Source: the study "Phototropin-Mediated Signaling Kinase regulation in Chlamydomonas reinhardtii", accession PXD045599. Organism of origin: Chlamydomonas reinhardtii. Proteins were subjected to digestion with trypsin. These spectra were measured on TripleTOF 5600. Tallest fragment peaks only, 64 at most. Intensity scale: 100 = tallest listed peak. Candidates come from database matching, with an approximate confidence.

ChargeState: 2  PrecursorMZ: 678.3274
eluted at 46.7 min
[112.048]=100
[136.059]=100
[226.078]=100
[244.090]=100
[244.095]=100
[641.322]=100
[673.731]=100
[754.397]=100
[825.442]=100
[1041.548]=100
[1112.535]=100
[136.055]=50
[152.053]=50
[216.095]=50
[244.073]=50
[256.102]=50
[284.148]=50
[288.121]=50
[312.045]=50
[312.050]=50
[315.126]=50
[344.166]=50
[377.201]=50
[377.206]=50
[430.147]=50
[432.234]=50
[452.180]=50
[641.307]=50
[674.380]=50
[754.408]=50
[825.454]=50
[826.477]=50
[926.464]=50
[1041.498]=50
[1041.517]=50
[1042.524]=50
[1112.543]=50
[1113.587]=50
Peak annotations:
y3 377.201
y5 641.307
y6 754.397
y7 825.442
y9 1041.517
y10 1112.543
b2 244.095
b3 315.126
b2-H2O 226.078
a2 216.095
int ADT 288.121
y9 M+1 1042.524
Putative peptide: NEADTAIYTTEK
Estimated confidence: near certain
Mods: none
Explained intensity: 33%
From protein: Uncharacterized protein (CHLRE_09g393200v5, A0A2K3DDD4)
Location: 569-580
Organism: Chlamydomonas reinhardtii
Neutral mass: 1354.640 Da
Order taken from the database: N1-E2, D4-T5, Y8-T9, T10-K12